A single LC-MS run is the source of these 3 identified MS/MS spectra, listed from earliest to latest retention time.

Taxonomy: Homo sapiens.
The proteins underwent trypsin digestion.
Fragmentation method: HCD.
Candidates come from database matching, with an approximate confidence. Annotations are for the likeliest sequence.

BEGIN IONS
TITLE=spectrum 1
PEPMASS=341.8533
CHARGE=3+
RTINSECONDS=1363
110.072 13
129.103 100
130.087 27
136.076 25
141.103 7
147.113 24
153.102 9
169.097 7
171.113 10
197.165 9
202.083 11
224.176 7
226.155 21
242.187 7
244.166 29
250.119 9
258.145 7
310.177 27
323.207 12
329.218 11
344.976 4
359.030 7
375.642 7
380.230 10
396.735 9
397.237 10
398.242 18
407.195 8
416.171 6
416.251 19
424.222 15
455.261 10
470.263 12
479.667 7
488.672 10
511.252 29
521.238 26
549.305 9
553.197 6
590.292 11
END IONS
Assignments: 147.113: y1 +K; 310.177: y2 +Y; 424.222: y3 +N; 511.252: y4 +S; 242.187: b2 +KL; 329.218: b3 +S; 416.251: b4 +S; 129.103: y1-H2O; 130.087: y1-NH3; 407.195: y3-NH3; 590.292: y5-H2O; 224.176: b2-H2O; 398.242: b4-H2O; 136.076: immonium Y
Candidate peptides:
- KLSSPSNYK (0.99)

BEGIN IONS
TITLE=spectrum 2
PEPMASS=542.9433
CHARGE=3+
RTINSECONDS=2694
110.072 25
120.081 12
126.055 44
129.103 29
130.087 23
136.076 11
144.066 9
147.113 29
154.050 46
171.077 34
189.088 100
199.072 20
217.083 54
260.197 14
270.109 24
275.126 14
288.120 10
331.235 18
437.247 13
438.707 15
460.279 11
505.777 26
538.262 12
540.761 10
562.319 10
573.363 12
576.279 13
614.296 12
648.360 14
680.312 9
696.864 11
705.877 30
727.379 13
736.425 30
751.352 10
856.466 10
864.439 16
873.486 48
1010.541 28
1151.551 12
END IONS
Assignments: 147.113: y1 +K; 260.197: y2 +L; 331.235: y3 +A; 460.279: y4 +E; 573.363: y5 +L; 736.425: y6 +Y; 873.486: y7 +H; 437.247: y7²⁺; 1010.541: y8 +H; 505.777: y8²⁺; 562.319: y9²⁺ +I; 648.360: y11²⁺ +TA; 705.877: y12²⁺ +N(deam); 217.083: b2 +SE; 129.103: y1-H2O; 130.087: y1-NH3; 856.466: y7-NH3; 696.864: y12-H2O²⁺; 199.072: b2-H2O; 189.088: a2; 270.109: int N(deam)TA-H2O; 275.126: int HH; 288.120: int N(deam)TA; 110.072: immonium H; 136.076: immonium Y
Candidate peptides:
- SEN(deam)TAIHHYLEALK (0.99)

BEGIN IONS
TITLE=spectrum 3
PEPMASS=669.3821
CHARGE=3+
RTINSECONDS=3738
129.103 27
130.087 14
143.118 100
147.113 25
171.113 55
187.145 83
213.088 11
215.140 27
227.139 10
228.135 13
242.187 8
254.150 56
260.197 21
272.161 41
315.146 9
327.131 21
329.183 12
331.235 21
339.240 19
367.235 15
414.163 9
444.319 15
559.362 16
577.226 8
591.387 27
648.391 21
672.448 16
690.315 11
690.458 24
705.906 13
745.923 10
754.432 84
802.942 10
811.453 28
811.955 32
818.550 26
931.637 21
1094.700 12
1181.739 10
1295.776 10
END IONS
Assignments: 147.113: y1 +K; 260.197: y2 +L; 331.235: y3 +A; 444.319: y4 +L; 591.387: y5 +F; 690.458: y6 +V; 818.550: y7 +K; 931.637: y8 +I; 1094.700: y9 +Y; 1181.739: y10 +S; 1295.776: y11 +N; 648.391: y11²⁺; 705.906: y12²⁺ +D; 754.432: y13²⁺ +P; 811.453: y14²⁺ +N; 171.113: b2 +AV; 272.161: b3 +T; 129.103: y1-H2O; 130.087: y1-NH3; 242.187: y2-H2O; 745.923: y13-NH3²⁺; 802.942: y14-NH3²⁺; 254.150: b3-H2O; 367.235: b4-H2O; 143.118: a2; 187.145: int TL-CO; 213.088: int PD; 215.140: int TL; 228.135: int LN; 327.131: int NPD; 329.183: int TLN; 414.163: int PDNS; 577.226: int PDNSY; 690.315: int PDNSYI; 811.955: y14²⁺ iso1
Candidate peptides:
- AVTLNPDNSYIKVFLALK (0.99)